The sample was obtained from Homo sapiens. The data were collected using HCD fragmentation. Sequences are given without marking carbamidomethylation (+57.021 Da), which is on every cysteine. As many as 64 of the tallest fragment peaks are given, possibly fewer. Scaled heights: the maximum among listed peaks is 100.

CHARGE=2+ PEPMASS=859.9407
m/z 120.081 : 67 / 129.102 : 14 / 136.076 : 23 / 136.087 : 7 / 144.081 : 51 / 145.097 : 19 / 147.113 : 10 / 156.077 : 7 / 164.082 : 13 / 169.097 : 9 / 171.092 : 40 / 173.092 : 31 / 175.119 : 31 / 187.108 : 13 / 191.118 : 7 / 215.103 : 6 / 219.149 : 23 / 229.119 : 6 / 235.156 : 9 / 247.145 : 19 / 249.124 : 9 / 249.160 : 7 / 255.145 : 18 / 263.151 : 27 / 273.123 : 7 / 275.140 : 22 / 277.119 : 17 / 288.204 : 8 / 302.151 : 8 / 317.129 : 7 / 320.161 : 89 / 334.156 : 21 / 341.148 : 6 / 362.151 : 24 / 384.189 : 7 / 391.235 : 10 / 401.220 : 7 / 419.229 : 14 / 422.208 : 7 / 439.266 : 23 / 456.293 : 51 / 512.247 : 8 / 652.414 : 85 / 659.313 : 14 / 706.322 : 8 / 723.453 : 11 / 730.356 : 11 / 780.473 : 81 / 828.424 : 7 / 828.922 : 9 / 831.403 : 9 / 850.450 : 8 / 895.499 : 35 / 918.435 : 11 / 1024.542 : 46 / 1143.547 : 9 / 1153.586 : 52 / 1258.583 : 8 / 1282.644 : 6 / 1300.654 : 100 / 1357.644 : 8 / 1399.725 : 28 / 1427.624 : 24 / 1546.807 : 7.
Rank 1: TAFVFEEDGAPVPALR [0.99]
PTMs: none
Theoretical neutral mass: 1717.8675 Da
Error: -0.4 ppm
Share of listed intensity explained: 64%
Bonds covered: 12 of 15
Taxon: Homo sapiens
Peak labels: 120.081 is imm(F) | 145.097 is a2 | 169.097 is internal-AP | 173.092 is b2 | 175.119 is y1 | 219.149 is internal-FV-CO | 247.145 is internal-FV | 249.124 is internal-FE-CO | 277.119 is internal-FE | 288.204 is y2 | 302.151 is b3-H2O | 320.161 is b3 | 341.148 is internal-DGAP | 391.235 is a4 | 401.220 is b4-H2O | 419.229 is b4 | 439.266 is y4-NH3 | 456.293 is y4 | 652.414 is y6 | 723.453 is y7 | 780.473 is y8 | 895.499 is y9 | 1024.542 is y10 | 1153.586 is y11 | 1282.644 is y12-H2O | 1300.654 is y12 | 1399.725 is y13